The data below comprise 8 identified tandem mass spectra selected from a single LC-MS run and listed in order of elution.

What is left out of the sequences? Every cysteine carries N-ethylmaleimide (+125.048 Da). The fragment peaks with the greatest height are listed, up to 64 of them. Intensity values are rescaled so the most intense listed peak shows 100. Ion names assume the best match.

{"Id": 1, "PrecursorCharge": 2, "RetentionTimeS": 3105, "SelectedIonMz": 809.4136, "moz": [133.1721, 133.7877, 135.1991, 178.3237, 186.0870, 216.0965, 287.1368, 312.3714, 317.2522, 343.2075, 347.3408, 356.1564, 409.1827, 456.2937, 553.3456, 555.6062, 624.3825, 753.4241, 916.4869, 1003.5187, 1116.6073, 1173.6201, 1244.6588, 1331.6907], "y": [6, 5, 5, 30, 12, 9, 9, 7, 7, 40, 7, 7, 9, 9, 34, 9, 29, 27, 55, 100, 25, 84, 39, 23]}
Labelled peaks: 343.2075 [y3 +PAR], 456.2937 [y4 +I], 553.3456 [y5 +P], 624.3825 [y6 +A], 753.4241 [y7 +E], 916.4869 [y8 +Y], 1003.5187 [y9 +S], 1116.6073 [y10 +L], 1173.6201 [y11 +G], 1244.6588 [y12 +A], 1331.6907 [y13 +S], 186.0870 [b2 +AN], 287.1368 [b3 +T], 356.1564 [b4-H2O], 216.0965 [internal NT]
Proposed peptide: ANTSAGLSYEAPIPAR
Confidence: 99%

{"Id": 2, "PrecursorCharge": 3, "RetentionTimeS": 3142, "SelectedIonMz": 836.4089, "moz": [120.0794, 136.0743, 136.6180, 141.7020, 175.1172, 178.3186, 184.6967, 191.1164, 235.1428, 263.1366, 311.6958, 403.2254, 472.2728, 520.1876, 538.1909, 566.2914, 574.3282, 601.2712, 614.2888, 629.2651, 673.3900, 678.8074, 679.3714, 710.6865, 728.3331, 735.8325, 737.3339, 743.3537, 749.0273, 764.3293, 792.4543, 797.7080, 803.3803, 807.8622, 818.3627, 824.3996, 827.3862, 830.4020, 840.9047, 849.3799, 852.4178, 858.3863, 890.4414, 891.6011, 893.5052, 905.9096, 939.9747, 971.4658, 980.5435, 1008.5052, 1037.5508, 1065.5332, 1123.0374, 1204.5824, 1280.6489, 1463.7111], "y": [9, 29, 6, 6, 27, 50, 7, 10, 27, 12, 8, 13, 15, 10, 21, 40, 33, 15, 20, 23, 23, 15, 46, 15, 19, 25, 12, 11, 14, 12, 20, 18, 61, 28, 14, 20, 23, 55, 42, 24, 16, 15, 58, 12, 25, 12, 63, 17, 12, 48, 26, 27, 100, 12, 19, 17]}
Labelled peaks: 175.1172 [y1 +R], 403.2254 [y3 +ID], 566.2914 [y4 +Y], 679.3714 [y5 +L], 792.4543 [y6 +I], 893.5052 [y7 +T], 980.5435 [y8 +S], 1037.5508 [y9 +G], 1280.6489 [y11 +EN], 840.9047 [y14++ +RED], 890.4414 [y15++ +V], 939.9747 [y16++ +V], 1008.5052 [y17++ +H], 1065.5332 [y18++ +N], 710.6865 [y18+++], 1123.0374 [y19++ +D], 749.0273 [y19+++], 1204.5824 [y20++ +Y], 803.3803 [y20+++], 263.1366 [b2 +VY], 629.2651 [b5 +DNH], 728.3331 [b6 +V], 614.2888 [b10++], 678.8074 [b11++ +E], 735.8325 [b12++ +N], 807.8622 [b14++ +GS], 858.3863 [b15++ +T], 971.4658 [b17++ +IL], 849.3799 [b15-H2O++], 905.9096 [b16-H2O++], 235.1428 [a2], 601.2712 [a5], 830.4020 [precursor-H2O+++], 136.0743 [imm. Y]
Proposed peptide: VYDNHVVREDENGSTILYIDR
Confidence: 99%

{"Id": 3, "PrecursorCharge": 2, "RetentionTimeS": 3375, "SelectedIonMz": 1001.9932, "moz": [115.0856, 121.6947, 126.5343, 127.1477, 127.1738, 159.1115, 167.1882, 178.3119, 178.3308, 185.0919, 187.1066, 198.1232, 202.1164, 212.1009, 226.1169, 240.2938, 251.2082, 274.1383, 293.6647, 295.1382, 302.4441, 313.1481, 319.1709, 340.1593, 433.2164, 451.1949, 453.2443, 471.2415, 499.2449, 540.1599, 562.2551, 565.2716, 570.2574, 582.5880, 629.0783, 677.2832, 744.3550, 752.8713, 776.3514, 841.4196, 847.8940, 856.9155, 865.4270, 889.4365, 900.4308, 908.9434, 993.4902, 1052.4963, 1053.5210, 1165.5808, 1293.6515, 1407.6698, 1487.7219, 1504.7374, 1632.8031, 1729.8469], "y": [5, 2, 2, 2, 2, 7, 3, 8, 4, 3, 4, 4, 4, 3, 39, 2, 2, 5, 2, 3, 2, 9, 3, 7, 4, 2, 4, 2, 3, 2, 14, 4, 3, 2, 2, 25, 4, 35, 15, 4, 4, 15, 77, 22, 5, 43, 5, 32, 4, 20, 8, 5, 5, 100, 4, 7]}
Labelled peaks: 319.1709 [y3 +SGR], 433.2164 [y4 +N], 562.2551 [y5 +E], 677.2832 [y6 +D], 776.3514 [y7 +V], 889.4365 [y8 +L], 1052.4963 [y9 +Y], 1165.5808 [y10 +L], 1293.6515 [y11 +Q], 1407.6698 [y12 +N], 1504.7374 [y13 +P], 752.8713 [y13++], 1632.8031 [y14 +Q], 1729.8469 [y15 +P], 865.4270 [y15++], 908.9434 [y16++ +S], 187.1066 [b2 +SV], 274.1383 [b3 +S], 499.2449 [b5 +PQ], 1487.7219 [y13-NH3], 744.3550 [y13-NH3++], 856.9155 [y15-NH3++], 900.4308 [y16-NH3++], 159.1115 [a2], 993.4902 [precursor-NH3++], 185.0919 [internal SP], 198.1232 [internal PQ-CO], 212.1009 [internal PN], 226.1169 [internal PQ], 295.1382 [internal SPQ-H2O], 313.1481 [internal SPQ], 340.1593 [internal QPN], 453.2443 [internal PNQL], 565.2716 [internal PQPNQ]
Proposed peptide: SVSPQPNQLYLVDENSGR
Confidence: 99%

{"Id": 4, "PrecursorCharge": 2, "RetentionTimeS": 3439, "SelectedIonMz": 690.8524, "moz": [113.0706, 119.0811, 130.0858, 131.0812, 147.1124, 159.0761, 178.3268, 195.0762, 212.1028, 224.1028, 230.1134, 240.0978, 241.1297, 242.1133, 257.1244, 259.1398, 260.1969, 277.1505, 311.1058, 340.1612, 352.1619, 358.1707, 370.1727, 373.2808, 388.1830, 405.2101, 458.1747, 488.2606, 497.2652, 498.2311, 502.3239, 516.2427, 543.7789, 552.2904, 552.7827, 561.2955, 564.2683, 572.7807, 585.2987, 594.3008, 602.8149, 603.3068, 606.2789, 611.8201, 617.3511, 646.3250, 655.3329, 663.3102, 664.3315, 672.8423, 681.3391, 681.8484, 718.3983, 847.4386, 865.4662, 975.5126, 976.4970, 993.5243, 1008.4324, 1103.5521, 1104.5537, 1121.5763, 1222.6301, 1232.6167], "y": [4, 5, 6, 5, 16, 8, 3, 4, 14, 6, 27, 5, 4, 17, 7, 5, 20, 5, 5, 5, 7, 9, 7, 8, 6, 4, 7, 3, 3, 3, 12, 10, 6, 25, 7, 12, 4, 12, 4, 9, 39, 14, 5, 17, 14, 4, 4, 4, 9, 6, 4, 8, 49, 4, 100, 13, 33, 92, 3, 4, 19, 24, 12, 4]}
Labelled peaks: 147.1124 [y1 +K], 260.1969 [y2 +L], 373.2808 [y3 +I], 502.3239 [y4 +E], 617.3511 [y5 +D], 718.3983 [y6 +T], 865.4662 [y7 +F], 993.5243 [y8 +Q], 497.2652 [y8++], 1121.5763 [y9 +Q], 561.2955 [y9++], 1222.6301 [y10 +T], 611.8201 [y10++], 655.3329 [y11++ +S], 159.0761 [b2 +AS], 388.1830 [b4 +TQ], 516.2427 [b5 +Q], 663.3102 [b6 +F], 1008.4324 [b9 +TDE], 130.0858 [y1-NH3], 975.5126 [y8-H2O], 976.4970 [y8-NH3], 488.2606 [y8-H2O++], 1104.5537 [y9-NH3], 552.2904 [y9-H2O++], 552.7827 [y9-NH3++], 602.8149 [y10-H2O++], 603.3068 [y10-NH3++], 646.3250 [y11-H2O++], 242.1133 [b3-H2O], 370.1727 [b4-H2O], 498.2311 [b5-H2O], 131.0812 [a2], 681.8484 [precursor-H2O++], 212.1028 [internal TQ-H2O], 230.1134 [internal TQ], 257.1244 [internal QQ], 340.1612 [internal TQQ-H2O], 358.1707 [internal TQQ]
Proposed peptide: ASTQQFTDEILK
Confidence: 99%

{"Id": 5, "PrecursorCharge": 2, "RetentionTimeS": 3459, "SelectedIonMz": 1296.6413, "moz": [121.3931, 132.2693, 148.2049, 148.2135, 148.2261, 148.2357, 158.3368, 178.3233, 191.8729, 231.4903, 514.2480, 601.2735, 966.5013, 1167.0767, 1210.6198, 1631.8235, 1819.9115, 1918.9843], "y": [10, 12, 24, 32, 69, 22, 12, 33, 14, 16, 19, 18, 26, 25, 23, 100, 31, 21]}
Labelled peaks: 966.5013 [y9], 1631.8235 [y15], 1819.9115 [y17 +ST], 1918.9843 [y18 +V], 1167.0767 [y22++], 1210.6198 [y23++ +S], 514.2480 [internal PSTEV]
Proposed peptide: TASPSTEVSTPVNQVQASQAYDLAK
Confidence: 90%

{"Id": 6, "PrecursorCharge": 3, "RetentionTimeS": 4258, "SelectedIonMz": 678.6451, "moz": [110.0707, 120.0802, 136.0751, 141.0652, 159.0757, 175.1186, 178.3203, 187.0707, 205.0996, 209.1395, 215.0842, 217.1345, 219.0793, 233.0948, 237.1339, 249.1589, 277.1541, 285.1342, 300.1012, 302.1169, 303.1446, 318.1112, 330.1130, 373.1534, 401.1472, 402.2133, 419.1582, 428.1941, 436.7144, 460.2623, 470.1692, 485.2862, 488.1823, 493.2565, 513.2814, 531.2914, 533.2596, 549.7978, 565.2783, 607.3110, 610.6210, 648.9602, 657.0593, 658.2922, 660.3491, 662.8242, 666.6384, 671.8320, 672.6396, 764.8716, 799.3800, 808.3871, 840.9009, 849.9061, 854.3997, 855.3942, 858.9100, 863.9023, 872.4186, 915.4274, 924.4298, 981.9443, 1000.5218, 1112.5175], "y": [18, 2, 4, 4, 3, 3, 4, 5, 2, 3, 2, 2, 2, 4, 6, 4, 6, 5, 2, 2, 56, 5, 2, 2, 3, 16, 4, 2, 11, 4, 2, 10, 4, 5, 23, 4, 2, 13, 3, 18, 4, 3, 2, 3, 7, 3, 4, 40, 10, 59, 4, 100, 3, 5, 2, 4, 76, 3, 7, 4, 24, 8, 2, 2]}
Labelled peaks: 175.1186 [y1 +R], 460.2623 [y3 +RE], 872.4186 [y7], 436.7144 [y7++], 493.2565 [y8++ +I], 549.7978 [y9++ +I], 607.3110 [y10++ +D], 671.8320 [y11++ +E], 764.8716 [y12++ +W], 808.3871 [y13++ +S], 858.9100 [y14++ +T], 924.4298 [y15++ +M], 981.9443 [y16++ +D], 187.0707 [b2 +AD], 318.1112 [b3 +M], 419.1582 [b4 +T], 855.3942 [y7-NH3], 662.8242 [y11-H2O++], 799.3800 [y13-H2O++], 849.9061 [y14-H2O++], 915.4274 [y15-H2O++], 300.1012 [b3-H2O], 401.1472 [b4-H2O], 488.1823 [b5-H2O], 159.0757 [a2], 672.6396 [precursor-H2O+++], 205.0996 [internal MT-CO], 215.0842 [internal MT-H2O], 233.0948 [internal MT]
Proposed peptide: ADMTSWEDIIPAEDRER
Confidence: 99%

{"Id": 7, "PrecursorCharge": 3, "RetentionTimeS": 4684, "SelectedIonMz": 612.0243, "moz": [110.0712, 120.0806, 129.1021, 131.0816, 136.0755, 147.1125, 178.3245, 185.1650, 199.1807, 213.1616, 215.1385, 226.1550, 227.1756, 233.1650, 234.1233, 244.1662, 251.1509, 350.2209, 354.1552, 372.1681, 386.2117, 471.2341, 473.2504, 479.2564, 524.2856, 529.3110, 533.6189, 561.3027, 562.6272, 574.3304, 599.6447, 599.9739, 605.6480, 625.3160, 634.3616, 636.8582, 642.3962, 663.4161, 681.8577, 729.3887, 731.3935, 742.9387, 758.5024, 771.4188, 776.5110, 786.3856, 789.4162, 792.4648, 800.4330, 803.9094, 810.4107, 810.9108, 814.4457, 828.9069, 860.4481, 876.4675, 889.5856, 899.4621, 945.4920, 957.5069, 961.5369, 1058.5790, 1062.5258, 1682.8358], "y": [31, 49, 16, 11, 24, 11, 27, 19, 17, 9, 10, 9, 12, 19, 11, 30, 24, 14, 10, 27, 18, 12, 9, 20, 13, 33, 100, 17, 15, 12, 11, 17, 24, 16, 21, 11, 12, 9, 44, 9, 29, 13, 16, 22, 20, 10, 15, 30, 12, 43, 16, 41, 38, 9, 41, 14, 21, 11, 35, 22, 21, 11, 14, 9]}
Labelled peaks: 147.1125 [y1 +K], 529.3110 [y4 +PER], 642.3962 [y5 +I], 814.4457 [y7 +GD], 945.4920 [y8 +M], 473.2504 [y8++], 1058.5790 [y9 +L], 636.8582 [y11++ +TL], 742.9387 [y13++ +LV], 792.4648 [y14++ +V], 574.3304 [y15+++ +H], 251.1509 [b2 +LH], 350.2209 [b3 +V], 663.4161 [b6 +LVT], 776.5110 [b7 +L], 889.5856 [b8 +L], 129.1021 [y1-H2O], 758.5024 [b7-H2O], 110.0712 [imm. H]
Proposed peptide: LHVLVTLLMGDIPERK
Confidence: 99%

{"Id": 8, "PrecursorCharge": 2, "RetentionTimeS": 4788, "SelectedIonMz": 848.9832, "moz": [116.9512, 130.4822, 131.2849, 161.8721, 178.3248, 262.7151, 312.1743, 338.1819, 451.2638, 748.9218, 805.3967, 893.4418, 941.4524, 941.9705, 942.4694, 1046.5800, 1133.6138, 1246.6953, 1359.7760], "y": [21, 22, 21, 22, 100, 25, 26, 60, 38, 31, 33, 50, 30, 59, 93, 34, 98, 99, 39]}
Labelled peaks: 1046.5800 [y9], 1133.6138 [y10 +S], 1246.6953 [y11 +I], 1359.7760 [y12 +L], 748.9218 [y13++ +H], 338.1819 [b3 +LSH], 451.2638 [b4 +L]
Proposed peptide: LSHLISSAWETLIVK
Confidence: 90%

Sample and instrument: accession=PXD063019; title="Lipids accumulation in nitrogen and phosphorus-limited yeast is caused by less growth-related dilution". The study covers Yarrowia lipolytica and Rhodotorula toruloides. Recorded for this sample: strain: IFO0880; material: cells; method: label-free data-dependent acquisition, Orbitrap Fusion Lumos. Proteins were subjected to digestion with trypsin. Method used for fragmentation: HCD.